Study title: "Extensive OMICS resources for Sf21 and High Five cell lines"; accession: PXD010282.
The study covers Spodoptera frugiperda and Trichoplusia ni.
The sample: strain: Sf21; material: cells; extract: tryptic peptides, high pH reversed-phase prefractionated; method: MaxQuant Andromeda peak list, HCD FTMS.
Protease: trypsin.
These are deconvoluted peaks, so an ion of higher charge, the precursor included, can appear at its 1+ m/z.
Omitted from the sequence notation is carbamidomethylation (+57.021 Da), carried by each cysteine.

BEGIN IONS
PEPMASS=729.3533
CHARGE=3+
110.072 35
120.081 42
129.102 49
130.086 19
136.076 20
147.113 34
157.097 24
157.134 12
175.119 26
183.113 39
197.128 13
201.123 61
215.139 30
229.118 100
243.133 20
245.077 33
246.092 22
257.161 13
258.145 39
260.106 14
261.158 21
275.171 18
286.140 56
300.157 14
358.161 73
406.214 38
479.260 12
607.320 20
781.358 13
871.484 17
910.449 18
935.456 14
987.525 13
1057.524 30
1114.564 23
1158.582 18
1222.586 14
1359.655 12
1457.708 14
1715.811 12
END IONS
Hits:
* LDELVEQHAQEIM[Oxidation]EVMQK 0.99
Modifications: oxidation on M13 | Monoisotopic mass: 2185.0395 Da | Precursor mass error: -0.7 ppm | Backbone bonds with an ion: 8 of 17 | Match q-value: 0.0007 | Residues the ladder does not order: L1-D2, V5-H8, A9-I12, M13-V15
Ion assignments: immonium H at 110.072, y1-18 at 129.102, y1-17 at 130.086, y1 at 147.113, a2 at 201.123, internal EL-28 at 215.139, b2 at 229.118, internal EL at 243.133, internal DE at 245.077, y2-18 at 257.161, y2-17 at 258.145, internal MQ at 260.106, y2 at 275.171, b3 at 358.161, y3 at 406.214, y6 at 781.358, y10-64 at 1158.582, y10 at 1222.586, y14 at 1715.811